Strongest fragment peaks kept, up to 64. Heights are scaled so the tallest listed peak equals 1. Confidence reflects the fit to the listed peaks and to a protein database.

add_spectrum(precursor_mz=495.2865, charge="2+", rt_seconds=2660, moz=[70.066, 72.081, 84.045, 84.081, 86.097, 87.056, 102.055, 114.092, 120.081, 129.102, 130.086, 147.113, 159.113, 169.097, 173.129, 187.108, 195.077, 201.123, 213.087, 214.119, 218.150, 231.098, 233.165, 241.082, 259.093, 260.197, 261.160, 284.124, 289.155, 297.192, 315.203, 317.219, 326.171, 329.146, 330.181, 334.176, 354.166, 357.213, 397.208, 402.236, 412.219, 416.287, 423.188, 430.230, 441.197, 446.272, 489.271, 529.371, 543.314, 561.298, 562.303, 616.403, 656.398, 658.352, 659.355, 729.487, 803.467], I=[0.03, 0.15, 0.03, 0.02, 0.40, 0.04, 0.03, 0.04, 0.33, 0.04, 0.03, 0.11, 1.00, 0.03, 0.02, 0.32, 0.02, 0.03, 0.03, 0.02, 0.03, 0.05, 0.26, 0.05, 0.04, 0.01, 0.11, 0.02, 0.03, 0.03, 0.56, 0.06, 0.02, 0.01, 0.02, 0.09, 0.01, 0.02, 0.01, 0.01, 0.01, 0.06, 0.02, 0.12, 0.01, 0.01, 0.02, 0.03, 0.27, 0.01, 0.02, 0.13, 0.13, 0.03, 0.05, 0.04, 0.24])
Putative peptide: SVFIIDPAK
Estimated probability: 0.99
Calculated mass: 988.5593 Da; Error: -0.9 ppm; Share of listed intensity explained: 83%; Protein's organism: Synechocystis sp.
Assignments: 147.113 [y1], 218.150 [y2], 315.203 [y3], 430.230 [y4], 543.314 [y5], 656.398 [y6], 803.467 [y7], 402.236 [y7²⁺], 187.108 [b2], 334.176 [b3], 129.102 [y1-H2O], 130.086 [y1-NH3], 201.123 [y2-NH3], 297.192 [y3-H2O], 412.219 [y4-H2O], 169.097 [b2-H2O], 159.113 [a2], 213.087 [internal DP], 233.165 [internal FI-CO], 261.160 [internal FI], 284.124 [internal DPA], 326.171 [internal IDP], 397.208 [internal IDPA], 489.271 [internal FIID], 70.066 [Imm-P], 72.081 [Imm-V], 84.081 [Imm-K-NH3], 86.097 [Imm-L/I], 120.081 [Imm-F]

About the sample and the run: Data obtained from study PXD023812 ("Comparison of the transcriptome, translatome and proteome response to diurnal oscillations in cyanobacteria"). The biological material was derived from Synechocystis sp. PCC 6803 substr. GT-I. Sample conditions: strain: PCC 6803 substrain GT-I; material: cells; medium: BG-11; setting: turbidostat photobioreactor, artificial day-night light regime, 7% CO2. The sample was digested using trypsin. Spectra were recorded on Q Exactive HF using HCD fragmentation.